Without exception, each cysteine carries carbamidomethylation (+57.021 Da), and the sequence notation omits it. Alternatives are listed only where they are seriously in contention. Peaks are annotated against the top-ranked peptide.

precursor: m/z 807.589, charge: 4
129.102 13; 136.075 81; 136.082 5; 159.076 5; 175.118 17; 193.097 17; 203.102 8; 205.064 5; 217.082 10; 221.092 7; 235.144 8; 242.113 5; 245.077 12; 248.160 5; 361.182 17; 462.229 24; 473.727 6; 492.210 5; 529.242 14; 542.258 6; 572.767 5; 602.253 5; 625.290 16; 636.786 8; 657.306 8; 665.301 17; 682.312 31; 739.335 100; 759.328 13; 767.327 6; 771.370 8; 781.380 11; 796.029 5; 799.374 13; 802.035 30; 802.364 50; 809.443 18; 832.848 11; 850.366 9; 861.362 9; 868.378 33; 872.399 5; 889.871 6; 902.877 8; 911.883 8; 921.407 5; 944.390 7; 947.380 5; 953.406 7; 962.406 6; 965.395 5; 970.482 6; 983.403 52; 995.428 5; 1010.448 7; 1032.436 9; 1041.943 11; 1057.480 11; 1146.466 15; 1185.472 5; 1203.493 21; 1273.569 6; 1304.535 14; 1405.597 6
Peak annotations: 175.118: y1 +R, 361.182: y3 +GE, 462.229: y4 +T, 625.290: y5 +Y, 682.312: y6 +G, 739.335: y7 +G, 868.378: y8 +E, 983.403: y9 +D, 492.210: y9++, 1146.466: y10 +Y, 1203.493: y11 +G, 602.253: y11++, 1304.535: y12 +T, 1405.597: y13 +T, 657.306: b6, 872.399: b8 +QS, 1057.480: b10 +GQ, 529.242: b10++, 636.786: b12++ +SQ, 665.301: b13++ +G, 759.328: b15++ +MG, 832.848: b16++ +M[Oxidation], 861.362: b17++ +G, 911.883: b18++ +T, 962.406: b19++ +T, 850.366: y8-H2O, 965.395: y9-H2O, 1185.472: y11-H2O, 902.877: b18-H2O++, 953.406: b19-H2O++, 1032.436: b21-H2O++, 159.076: internal GT, 193.097: internal GY-CO, 203.102: internal TT, 205.064: internal GM[Oxidation], 217.082: internal DE-CO, 221.092: internal GY, 245.077: internal DE, 136.075: immonium Y
Candidates:
* LPGHHDQSGQSQGMGM[Oxidation]GTTTGYDEGGYTGER 60%
* LPGHHDQSGQSQGM[Oxidation]GMGTTTGYDEGGYTGER 40%
The fragments leave the site open.
Precursor neutral mass: 3226.327 Da

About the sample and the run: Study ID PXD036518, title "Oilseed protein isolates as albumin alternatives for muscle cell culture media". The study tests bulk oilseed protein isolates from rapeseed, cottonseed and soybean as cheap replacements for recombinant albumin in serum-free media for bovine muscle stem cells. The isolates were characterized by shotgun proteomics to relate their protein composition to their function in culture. Recorded for this sample: organism: Brassica napus; material: rapeseed protein isolate; extract: alkaline extraction, acid precipitation, soluble at pH 7.2, ultrafiltration 3 kDa. Proteins were proteolysed with trypsin. The instrument was Orbitrap Exploris 480, and the fragmentation method was HCD.